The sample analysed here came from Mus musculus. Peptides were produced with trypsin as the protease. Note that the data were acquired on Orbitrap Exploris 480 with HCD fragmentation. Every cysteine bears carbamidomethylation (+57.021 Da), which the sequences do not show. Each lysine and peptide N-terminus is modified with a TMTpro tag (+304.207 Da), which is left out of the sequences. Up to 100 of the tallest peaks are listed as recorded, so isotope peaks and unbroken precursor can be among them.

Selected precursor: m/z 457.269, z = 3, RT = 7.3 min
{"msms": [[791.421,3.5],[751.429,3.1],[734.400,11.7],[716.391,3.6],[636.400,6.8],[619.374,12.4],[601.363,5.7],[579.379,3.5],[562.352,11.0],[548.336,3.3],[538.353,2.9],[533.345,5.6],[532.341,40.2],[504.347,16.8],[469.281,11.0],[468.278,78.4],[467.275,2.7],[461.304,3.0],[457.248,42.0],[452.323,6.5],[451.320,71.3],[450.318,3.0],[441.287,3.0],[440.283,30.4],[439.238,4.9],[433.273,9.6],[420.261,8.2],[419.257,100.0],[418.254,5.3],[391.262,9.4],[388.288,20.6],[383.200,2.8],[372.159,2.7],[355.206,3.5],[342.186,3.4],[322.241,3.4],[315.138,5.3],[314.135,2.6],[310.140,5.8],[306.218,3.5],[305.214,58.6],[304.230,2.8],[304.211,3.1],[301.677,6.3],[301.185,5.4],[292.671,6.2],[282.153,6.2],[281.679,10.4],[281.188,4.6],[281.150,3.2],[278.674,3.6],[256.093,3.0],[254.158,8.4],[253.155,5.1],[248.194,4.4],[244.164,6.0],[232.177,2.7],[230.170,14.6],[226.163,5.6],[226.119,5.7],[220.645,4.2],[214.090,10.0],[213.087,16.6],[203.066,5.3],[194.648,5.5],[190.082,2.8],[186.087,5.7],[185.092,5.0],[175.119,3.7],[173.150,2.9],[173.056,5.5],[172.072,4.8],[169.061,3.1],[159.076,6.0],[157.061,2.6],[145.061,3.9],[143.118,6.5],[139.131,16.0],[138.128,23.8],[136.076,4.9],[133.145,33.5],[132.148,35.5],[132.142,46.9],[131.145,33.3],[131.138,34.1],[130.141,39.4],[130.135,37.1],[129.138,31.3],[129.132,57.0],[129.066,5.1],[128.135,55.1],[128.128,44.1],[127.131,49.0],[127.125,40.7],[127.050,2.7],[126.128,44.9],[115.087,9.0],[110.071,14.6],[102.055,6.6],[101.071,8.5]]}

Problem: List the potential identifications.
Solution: NLSDGQK (secure)

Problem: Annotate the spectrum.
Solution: 419.257 (b(1)), 451.320 (y(1)), 305.214 (intact tag), 129.132 (reporter ion), 128.135 (reporter ion), 127.131 (reporter ion), 132.142 (reporter ion), 126.128 (reporter ion), 128.128 (reporter ion), 127.125 (reporter ion), 532.341 (b(2)), 130.141 (reporter ion), 130.135 (reporter ion), 132.148 (reporter ion), 131.138 (reporter ion), 133.145 (reporter ion), 131.145 (reporter ion), 129.138 (reporter ion), 504.347 (a(2)), 619.374 (b(3)), 734.400 (b(4)), 562.352 (y(2)-NH3), 281.679 (y(2)-NH3++), 391.262 (a(1)), 101.071 (immonium Q), 420.261 (b(1) iso1), 636.400 (y(3)), 452.323 (y(1) iso1), 601.363 (b(3)-H2O), 533.345 (b(2) iso1), 226.163 (y(1)++), 716.391 (b(4)-H2O), 791.421 (b(5)), 306.218 (intact tag iso1), 579.379 (y(2)), 751.429 (y(4))

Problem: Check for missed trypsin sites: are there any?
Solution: No missed cleavages.

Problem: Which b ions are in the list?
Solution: b1, b2, b3, b4 and b5.

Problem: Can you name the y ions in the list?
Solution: y1, y2, y3 and y4.